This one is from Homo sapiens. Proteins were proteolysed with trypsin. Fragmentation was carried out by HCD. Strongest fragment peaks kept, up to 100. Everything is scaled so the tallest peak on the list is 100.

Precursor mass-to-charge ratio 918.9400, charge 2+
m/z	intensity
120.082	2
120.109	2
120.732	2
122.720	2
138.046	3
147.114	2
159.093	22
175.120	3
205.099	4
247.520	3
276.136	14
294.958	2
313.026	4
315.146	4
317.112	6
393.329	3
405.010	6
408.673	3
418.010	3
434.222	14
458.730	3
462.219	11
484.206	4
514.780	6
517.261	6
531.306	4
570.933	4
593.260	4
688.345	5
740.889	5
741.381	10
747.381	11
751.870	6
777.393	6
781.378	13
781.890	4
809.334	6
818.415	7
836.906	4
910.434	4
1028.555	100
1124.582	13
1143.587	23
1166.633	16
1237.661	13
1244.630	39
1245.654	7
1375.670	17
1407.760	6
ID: FGAWMTDPLASEKNNR (fairly confident, 90%)
PTMs: none
Calculated mass: 1835.8625 Da
Error: +1.6 ppm
Source protein: Noelin-3 (OLFM3, Q96PB7)
Position in protein: 238-253
Observed mass: 1835.865 Da
Order not fixed by the main ion series: F1-G2, P8-L9, S11-E12, K13-N15
Peak identities:
* 1028.555 = y9
* 1244.630 = y11
* 1143.587 = y10
* 159.093 = immonium W
* 1375.670 = y12
* 276.136 = b3
* 434.222 = a4
* 781.378 = y13++
* 747.381 = y6
* 462.219 = b4
* 818.415 = y7
* 514.780 = y9++
* 809.334 = b7
* 688.345 = y12++
* 593.260 = b5
* 205.099 = b2
* 836.906 = y15-NH3++
* 910.434 = parent-NH3++
* 315.146 = internal-GAW
* 531.306 = y4
* 175.120 = y1
* 120.082 = immonium F